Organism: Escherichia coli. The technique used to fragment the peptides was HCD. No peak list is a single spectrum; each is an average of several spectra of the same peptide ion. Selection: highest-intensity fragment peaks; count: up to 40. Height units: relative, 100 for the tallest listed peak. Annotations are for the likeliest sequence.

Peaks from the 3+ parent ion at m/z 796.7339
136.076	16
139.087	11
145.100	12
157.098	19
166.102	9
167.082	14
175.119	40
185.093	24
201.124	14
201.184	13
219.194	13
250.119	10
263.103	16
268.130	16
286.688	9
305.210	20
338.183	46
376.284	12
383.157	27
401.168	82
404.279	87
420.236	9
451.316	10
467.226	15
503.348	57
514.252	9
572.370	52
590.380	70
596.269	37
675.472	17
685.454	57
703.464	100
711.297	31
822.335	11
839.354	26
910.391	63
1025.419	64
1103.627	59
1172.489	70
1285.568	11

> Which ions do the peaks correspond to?
175.12 y1 +R
338.18 y2 +Y
467.23 y3 +E
596.27 y4 +E
711.30 y5 +D
839.35 y6 +Q
910.39 y7 +A
1025.42 y8 +D
1172.49 y9 +F
1285.57 y10 +I
404.28 b1 +(itraq8)-V
503.35 b2 +V
590.38 b3 +S
703.46 b4 +L
1103.63 b8
822.34 y6-NH3
572.37 b3-H2O
685.45 b4-H2O
376.28 a1
675.47 a4
157.10 PS-CO internal
167.08 PS-H2O internal
185.09 PS internal
201.12 SL internal
263.10 FD internal
401.17 PSTD internal
514.25 PSTDI internal
136.08 imm Y
305.21 tag ion

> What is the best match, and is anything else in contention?
- (itraq8)-VVSLPSTDIFDAQDEEYR (99%)